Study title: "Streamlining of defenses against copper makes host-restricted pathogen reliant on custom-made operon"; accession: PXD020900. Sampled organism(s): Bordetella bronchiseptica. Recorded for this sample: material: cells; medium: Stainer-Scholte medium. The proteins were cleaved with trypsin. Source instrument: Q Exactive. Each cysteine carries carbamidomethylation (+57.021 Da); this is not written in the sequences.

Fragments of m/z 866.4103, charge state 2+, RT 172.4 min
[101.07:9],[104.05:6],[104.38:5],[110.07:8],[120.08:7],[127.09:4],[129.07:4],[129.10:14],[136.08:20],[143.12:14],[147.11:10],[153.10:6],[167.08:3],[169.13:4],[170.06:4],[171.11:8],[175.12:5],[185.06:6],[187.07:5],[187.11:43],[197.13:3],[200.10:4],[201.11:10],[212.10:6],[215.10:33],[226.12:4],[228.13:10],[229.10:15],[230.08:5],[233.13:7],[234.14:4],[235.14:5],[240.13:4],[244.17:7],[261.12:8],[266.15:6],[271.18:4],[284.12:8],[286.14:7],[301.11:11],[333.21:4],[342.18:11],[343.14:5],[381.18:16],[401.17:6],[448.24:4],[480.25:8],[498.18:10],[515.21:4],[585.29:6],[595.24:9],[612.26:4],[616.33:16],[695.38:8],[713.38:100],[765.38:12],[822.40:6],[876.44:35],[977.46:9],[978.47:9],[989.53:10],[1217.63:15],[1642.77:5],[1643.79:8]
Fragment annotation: y1 +K = 147.11, y2 +S = 234.14, y3 +V = 333.21, y4 +D = 448.24, y6 +PA = 616.33, y7 +P = 713.38, y8 +Y = 876.44, y9 +I = 989.53, y11 +PM = 1217.63, b2 +DV = 215.10, b3 +A = 286.14, b4 +D = 401.17, b5 +N = 515.21, b6 +P = 612.26, y1-H2O = 129.10, y7-H2O = 695.38, b5-NH3 = 498.18, b6-NH3 = 595.24, a2 = 187.11, VA-CO internal = 143.12, VA internal = 171.11, AD internal = 187.07, PM-CO internal = 201.11, NP internal = 212.10, PM internal = 229.10, DN internal = 230.08, YP-CO internal = 233.13, YP internal = 261.12, PPA internal = 266.15, PAD internal = 284.12, ADN internal = 301.11, PMI internal = 342.18, NPM internal = 343.14, PPAD internal = 381.18, Imm-M = 104.05, Imm-Y = 136.08
Suggested sequence: DVADNPMIYPPADVSK
Reliability: 90%
PTMs: none | Precursor mass error: -7.2 ppm | Source protein: Putrescine-binding periplasmic protein (L490_3270, A0ABR4RJ87) | Position in protein: 343-358